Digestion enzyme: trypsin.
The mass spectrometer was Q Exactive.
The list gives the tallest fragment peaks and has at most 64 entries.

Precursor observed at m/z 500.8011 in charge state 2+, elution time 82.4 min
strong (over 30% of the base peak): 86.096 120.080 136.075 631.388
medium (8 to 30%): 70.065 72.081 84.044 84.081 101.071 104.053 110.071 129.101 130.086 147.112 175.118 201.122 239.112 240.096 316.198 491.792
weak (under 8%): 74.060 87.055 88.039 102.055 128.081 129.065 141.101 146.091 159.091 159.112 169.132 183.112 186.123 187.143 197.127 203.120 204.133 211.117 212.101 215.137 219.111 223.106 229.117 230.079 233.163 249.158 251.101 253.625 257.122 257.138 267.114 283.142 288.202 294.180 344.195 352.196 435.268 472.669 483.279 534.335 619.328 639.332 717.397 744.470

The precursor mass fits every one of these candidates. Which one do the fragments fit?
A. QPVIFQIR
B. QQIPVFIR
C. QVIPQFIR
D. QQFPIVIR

The answer is B. In terms of matched b and y ions, the counts are 2 for A, 8 for B, 3 for C and 4 for D.

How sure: 99%
Fragment matches:
y1 175.12
y2 288.20
y3 435.27
y4 534.34
y5 631.39
y5^2 316.20
y6 744.47
b2 257.12
b2-18 239.11
b2-17 240.10
b3-18 352.20
a1 101.07
precursor-18^2 491.79
internal PV-28 169.13
internal PV 197.13
internal PVF 344.20
immonium P 70.07
immonium V 72.08
immonium Q-17 84.04
immonium L/I 86.10
immonium F 120.08